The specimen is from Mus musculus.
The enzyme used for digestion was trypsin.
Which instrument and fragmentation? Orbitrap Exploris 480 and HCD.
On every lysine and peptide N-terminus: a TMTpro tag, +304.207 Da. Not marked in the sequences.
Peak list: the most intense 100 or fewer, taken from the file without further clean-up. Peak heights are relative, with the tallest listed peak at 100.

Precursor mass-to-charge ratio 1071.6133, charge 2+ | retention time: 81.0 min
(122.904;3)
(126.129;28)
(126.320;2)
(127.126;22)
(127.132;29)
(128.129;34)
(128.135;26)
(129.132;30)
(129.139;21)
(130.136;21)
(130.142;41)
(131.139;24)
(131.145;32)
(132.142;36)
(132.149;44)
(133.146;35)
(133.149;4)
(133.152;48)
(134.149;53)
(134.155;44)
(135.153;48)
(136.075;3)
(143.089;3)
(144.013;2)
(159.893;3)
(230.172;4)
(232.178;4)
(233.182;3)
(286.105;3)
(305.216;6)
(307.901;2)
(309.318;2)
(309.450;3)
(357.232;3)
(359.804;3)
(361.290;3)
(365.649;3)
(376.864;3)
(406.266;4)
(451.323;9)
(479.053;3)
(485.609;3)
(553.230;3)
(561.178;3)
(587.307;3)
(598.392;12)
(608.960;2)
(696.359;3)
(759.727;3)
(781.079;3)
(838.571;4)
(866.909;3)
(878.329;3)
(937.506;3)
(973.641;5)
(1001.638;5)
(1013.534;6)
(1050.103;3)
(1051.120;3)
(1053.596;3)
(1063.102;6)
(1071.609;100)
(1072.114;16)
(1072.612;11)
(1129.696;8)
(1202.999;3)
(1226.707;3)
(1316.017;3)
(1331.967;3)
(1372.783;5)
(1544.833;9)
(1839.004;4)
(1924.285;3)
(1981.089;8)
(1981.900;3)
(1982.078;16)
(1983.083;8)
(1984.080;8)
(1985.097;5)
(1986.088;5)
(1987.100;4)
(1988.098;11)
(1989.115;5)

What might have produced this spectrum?
TKYQGGEGDFK
Reliability: very high, 99%

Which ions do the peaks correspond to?
reporter ion	126.13
reporter ion	127.13
reporter ion	127.13
reporter ion	128.13
reporter ion	128.14
reporter ion	129.13
reporter ion	129.14
reporter ion	130.14
reporter ion	130.14
reporter ion	131.14
reporter ion	131.15
reporter ion	132.14
reporter ion	132.15
reporter ion	133.15
reporter ion	133.15
reporter ion	133.15
reporter ion	134.15
reporter ion	134.16
reporter ion	135.15
immonium Y	136.08
tag ion	305.22
b1	406.27
y1	451.32
y2	598.39
b2	838.57
a3	973.64
b3	1001.64
y7	1013.53
p-NH3++	1063.10
p++	1071.61
p++ 13C	1072.11
p++ 13C2	1072.61
b4	1129.70
b6-NH3	1226.71
b7	1372.78
b9	1544.83

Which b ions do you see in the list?
b1, b2, b3, b4, b7 and b9.

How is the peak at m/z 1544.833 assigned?
m/z 1544.833 is labelled b9, which refers to the first 9 residues (TKYQGGEGD), charge 1+.

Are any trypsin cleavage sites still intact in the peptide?
Cleavage did not occur after K2; the total is 1.